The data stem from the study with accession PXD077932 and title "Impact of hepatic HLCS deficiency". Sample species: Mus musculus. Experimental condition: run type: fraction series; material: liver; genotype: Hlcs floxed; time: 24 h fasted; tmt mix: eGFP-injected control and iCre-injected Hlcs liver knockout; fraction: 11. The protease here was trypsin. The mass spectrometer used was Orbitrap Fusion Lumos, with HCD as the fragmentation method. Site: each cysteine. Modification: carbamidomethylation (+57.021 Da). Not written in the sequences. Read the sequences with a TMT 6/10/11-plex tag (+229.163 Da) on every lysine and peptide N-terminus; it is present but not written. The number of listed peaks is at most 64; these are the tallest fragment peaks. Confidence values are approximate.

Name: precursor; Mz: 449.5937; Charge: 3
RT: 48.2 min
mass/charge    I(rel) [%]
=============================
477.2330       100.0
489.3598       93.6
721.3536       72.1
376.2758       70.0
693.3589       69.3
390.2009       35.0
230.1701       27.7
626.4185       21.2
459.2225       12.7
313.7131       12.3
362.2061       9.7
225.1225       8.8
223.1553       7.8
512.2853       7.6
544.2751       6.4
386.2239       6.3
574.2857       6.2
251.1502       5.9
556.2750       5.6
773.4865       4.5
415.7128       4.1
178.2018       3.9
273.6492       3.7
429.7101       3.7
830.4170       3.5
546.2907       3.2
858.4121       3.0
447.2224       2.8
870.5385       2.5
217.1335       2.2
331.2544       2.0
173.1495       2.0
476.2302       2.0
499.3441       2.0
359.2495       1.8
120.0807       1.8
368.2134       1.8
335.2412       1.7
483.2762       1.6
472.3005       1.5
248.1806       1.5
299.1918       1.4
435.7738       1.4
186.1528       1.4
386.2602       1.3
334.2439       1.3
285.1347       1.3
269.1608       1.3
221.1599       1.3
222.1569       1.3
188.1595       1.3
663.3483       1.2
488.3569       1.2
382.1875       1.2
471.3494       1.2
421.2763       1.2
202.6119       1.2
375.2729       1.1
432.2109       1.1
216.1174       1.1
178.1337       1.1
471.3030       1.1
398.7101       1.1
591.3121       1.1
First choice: CSPFHLK
Assignment confidence: very strong
Elemental formula: C56[13C]8H101N13[15N]2O14S
Theoretical neutral mass: 1345.7582 Da
Precursor mass error: +0.8 ppm
Share of listed intensity explained: 87%
Cleavages seen: 6 of 6
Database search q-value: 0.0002
Protein match: Kynurenine 3-monooxygenase (Kmo, Q91WN4)
Protein positions: 290-296
Species: Mus musculus
Order not shown by the fragments: none
Matched peaks: 120.0807 (imm F); 223.1553 (int HL-CO); 230.1701 (whole tag); 251.1502 (int HL); 285.1347 (int FH); 313.7131 (y3++); 359.2495 (y1-NH3); 362.2061 (a1); 376.2758 (y1); 382.1875 (int PFH); 390.2009 (b1); 429.7101 (b5++); 435.7738 (y5++); 459.2225 (b2-H2O); 471.3494 (y2-H2O); 477.2330 (b2); 489.3598 (y2); 546.2907 (a3); 556.2750 (b3-H2O); 574.2857 (b3); 626.4185 (y3); 693.3589 (a4); 721.3536 (b4); 773.4865 (y4); 830.4170 (a5); 858.4121 (b5); 870.5385 (y5)